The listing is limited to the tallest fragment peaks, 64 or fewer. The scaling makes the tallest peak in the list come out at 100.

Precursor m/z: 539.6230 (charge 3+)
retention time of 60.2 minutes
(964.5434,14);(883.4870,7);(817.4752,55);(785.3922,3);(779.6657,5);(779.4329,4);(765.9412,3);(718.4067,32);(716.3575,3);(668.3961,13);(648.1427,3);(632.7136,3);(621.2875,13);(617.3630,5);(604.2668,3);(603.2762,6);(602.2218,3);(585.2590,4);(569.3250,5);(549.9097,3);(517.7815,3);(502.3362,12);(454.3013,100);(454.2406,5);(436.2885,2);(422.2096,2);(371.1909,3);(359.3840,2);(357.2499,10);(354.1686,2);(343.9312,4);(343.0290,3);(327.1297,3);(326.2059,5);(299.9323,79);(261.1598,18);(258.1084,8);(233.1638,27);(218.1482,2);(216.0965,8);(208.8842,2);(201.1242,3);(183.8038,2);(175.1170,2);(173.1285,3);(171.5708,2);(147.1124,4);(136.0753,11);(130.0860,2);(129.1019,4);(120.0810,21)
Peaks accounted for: 147.1124: y1 +K; 357.2499: y3 +PI; 454.3013: y4 +P; 569.3250: y5 +D; 668.3961: y6 +V; 883.4870: y8 +SQ; 258.1084: b2 +QE; 371.1909: b3 +I; 621.2875: b5 +YS; 129.1019: y1-H2O; 130.0860: y1-NH3; 436.2885: y4-H2O; 779.4329: y7-NH3; 354.1686: b3-NH3; 603.2762: b5-H2O; 604.2668: b5-NH3; 716.3575: b6-H2O; 136.0753: Imm-Y
Proposed sequence: QEIYSLSQVDPPIK 99%
Modified residues: none | Calculated monoisotopic mass: 1615.8457 Da | Intensity explained: 37% | Neutral mass: 1615.847 Da | Order taken from the database: Q1-E2, Y4-S5, S7-Q8, P12-I13

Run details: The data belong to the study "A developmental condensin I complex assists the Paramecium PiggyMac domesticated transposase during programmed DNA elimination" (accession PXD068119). Source organism: Paramecium tetraurelia. The study asks how the Paramecium PiggyMac (Pgm) domesticated transposase and its PgmL partners are targeted during programmed DNA elimination. Proximity labelling proteomes of Pgm and PgmL4a revealed condensin I subunits, and immunoprecipitations of a developmental condensin tested its physical links to the cleavage machinery. Digestion of the proteins employed trypsin. The instrument was timsTOF Pro 2.